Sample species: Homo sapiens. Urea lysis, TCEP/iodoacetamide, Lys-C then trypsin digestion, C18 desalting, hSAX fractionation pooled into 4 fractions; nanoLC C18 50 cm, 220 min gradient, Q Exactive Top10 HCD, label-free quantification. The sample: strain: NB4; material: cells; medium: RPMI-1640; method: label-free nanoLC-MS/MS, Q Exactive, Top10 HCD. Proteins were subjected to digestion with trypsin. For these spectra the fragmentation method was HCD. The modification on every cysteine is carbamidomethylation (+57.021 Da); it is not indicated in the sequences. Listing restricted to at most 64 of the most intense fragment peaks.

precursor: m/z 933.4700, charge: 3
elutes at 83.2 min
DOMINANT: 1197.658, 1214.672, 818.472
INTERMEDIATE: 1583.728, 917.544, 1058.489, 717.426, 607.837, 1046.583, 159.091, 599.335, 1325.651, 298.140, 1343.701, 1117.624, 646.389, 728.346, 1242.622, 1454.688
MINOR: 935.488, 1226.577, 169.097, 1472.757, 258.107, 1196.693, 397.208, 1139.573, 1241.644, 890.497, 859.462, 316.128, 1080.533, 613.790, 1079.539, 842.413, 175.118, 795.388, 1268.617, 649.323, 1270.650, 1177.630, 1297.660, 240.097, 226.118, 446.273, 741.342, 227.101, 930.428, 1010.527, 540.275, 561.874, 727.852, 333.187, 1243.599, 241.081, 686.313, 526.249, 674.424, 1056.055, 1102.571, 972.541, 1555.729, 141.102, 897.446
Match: WEEELSRQPAVEEPAEVTATVLASR as its M+1 isotope [fairly confident]
PTMs: none
Calculated monoisotopic mass: 2796.3930 Da
Matched intensity: 73%
Protein match: Intercellular adhesion molecule 3 (ICAM3, P32942)
Protein's organism: Homo sapiens
Neutral mass: 2797.388 Da (M+1 peak)
Annotation: [(141.102, "PA-CO internal"), (159.091, "immonium W"), (169.097, "PA internal"), (175.118, "y1"), (226.118, "QP internal"), (227.101, "EP internal"), (298.140, "EPA internal"), (316.128, "b2"), (333.187, "y3"), (397.208, "PAVE internal"), (446.273, "y4"), (526.249, "PAVEE internal"), (599.335, "y12-NH3++"), (607.837, "y12++"), (613.790, "b10++"), (646.389, "y6"), (717.426, "y7"), (727.852, "b12++"), (818.472, "y8"), (917.544, "y9"), (930.428, "b7"), (1046.583, "y10"), (1056.055, "y20++"), (1058.489, "b8"), (1117.624, "y11"), (1197.658, "y12-NH3"), (1214.672, "y12"), (1226.577, "b10"), (1241.644, "y23++"), (1268.617, "b23++"), (1297.660, "y24-NH3++"), (1325.651, "b11"), (1343.701, "y13"), (1454.688, "b12"), (1472.757, "y14"), (1555.729, "a13"), (1583.728, "b13")]